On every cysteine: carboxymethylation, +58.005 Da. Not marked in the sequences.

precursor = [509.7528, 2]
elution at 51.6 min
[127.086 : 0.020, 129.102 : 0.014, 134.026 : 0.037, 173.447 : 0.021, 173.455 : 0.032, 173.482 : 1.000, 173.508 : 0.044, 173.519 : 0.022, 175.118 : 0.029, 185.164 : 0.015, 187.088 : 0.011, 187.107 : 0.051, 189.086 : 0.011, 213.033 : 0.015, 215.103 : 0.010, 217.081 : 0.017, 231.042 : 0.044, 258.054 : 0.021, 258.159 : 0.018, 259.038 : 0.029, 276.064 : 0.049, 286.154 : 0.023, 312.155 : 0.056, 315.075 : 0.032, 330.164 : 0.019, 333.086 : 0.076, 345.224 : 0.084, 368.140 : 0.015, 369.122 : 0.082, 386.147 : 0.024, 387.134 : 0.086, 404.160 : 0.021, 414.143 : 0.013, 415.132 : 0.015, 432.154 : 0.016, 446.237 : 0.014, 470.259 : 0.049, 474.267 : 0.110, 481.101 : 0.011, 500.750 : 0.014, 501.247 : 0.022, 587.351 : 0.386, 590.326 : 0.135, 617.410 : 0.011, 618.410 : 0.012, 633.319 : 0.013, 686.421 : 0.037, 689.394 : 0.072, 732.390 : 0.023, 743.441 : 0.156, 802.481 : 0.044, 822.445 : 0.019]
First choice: CNGVLEGIR - near certain, 99%
Share of listed intensity explained: 35%
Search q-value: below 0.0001
Neutral mass: 1017.491 Da
Residues whose order the peaks leave open: C1-N2, G7-I8
What each peak is: 175.118 (y1) | 345.224 (y3) | 474.267 (y4) | 587.351 (y5) | 686.421 (y6) | 743.441 (y7) | 276.064 (b2) | 333.086 (b3) | 432.154 (b4) | 258.054 (b2-H2O) | 259.038 (b2-NH3) | 315.075 (b3-H2O) | 414.143 (b4-H2O) | 415.132 (b4-NH3) | 134.026 (a1) | 404.160 (a4) | 500.750 (parent-H2O++)
Likely co-fragmented peptide: DTLVSQLSR (2+), giving 217.081 (b2) | 330.164 (b3) | 590.326 (y5) | 689.394 (y6) | 802.481 (y7)

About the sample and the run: Organism of origin: Sus scrofa. The sample: material: vocal fold; treatment: native (not decellularized). Digest: trypsin. MS used: Orbitrap Fusion.